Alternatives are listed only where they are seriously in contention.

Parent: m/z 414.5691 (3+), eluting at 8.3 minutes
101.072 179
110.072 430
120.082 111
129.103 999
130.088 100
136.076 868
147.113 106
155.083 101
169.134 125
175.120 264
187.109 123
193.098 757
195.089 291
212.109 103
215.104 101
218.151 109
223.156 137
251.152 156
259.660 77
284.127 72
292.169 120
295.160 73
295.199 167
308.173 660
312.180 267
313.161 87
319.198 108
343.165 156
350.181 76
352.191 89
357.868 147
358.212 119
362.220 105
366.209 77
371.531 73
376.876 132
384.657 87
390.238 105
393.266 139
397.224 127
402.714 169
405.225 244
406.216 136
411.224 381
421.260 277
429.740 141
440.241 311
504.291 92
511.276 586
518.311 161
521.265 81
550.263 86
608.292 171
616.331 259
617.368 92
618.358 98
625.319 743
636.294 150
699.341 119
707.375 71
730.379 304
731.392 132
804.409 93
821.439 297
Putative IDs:
* LGHIPVNAQHR (confidence 99%)
Mods: none
Formula: C54H88N20O14
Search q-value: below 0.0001
Order not shown by the fragments: none
Fragment assignments: 625.319 y5 | 308.173 b3 | 511.276 y4 | 110.072 Imm-H | 411.224 y7^2 | 440.241 y3 | 821.439 y7 | 421.260 b4 | 312.180 y2 | 175.120 y1 | 405.225 int(GHIP) | 101.072 Imm-Q | 608.292 y5-NH3 | 402.714 y7-NH3^2 | 518.311 b5 | 357.868 y9^3 | 393.266 a4 | 376.876 y10^3 | 212.109 y3-NH3^2 | 804.409 y7-NH3 | 313.161 y5^2 | 366.209 b7^2 | 259.660 b5^2
Probably mixed in: GYYKNPEATAK (3+), giving 147.113 y1 | 218.151 y2 | 319.198 y3 | 390.238 y4 | 616.331 y6 | 730.379 y7

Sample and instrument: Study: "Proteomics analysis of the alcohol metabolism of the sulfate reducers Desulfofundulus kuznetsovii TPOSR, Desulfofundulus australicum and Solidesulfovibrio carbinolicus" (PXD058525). Conditions of this sample: material: cells; genotype: wild type; treatment: electron donor: ethanol; dose: 20 mM; medium: sulfate basal medium with cobalt and vitamin B12; time: mid-exponential phase. The protease used was trypsin. The instrument in this experiment was Orbitrap Exploris 480; ions were fragmented by HCD.